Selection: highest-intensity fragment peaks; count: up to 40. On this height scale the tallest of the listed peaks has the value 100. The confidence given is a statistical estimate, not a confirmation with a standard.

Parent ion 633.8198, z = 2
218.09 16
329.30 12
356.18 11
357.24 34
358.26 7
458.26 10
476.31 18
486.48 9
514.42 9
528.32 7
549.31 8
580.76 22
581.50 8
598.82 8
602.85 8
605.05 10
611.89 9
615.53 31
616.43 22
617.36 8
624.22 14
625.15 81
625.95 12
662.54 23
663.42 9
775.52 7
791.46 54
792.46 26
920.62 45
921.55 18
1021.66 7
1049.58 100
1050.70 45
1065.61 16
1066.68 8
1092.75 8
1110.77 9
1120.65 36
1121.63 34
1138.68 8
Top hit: RTSFGLEEEAK (0.99)
Error: -0.1 ppm; Share of listed intensity explained: 63%; Backbone bonds with an ion: 8 of 10; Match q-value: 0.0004; Protein: 3-isopropylmalate dehydrogenase (leuB, P05645); Protein positions: 307-317; Taxon: Bacillus subtilis; Neutral mass: 1265.625 Da; Order not fixed by the main ion series: T2-F4
Explained peaks:
218.09,y2+
476.31,y4+
775.52,y7+
1110.77,y10+
549.31,b5+
662.54,b6+
791.46,b7+
920.62,b8+
1049.58,b9+
1120.65,b10+
329.30,y3-H2O+
458.26,y4-H2O+
1021.66,a9+
625.15,precursor-H2O++
663.42,b6+ 13C
792.46,b7+ 13C
921.55,b8+ 13C
1050.70,b9+ 13C

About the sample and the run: This sample is of Bacillus subtilis subsp. subtilis str. 168 origin. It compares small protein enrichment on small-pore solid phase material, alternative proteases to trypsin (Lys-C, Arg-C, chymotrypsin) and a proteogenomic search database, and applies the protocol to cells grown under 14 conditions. Sample details: strain: 168 trp+; material: cells (intracellular proteins); extract: Lys-C digest; method: LTQ Orbitrap Elite, CID. Proteins were cut into peptides with trypsin. Ions fragmented via CID. Fragment tolerance: 0.5 m/z.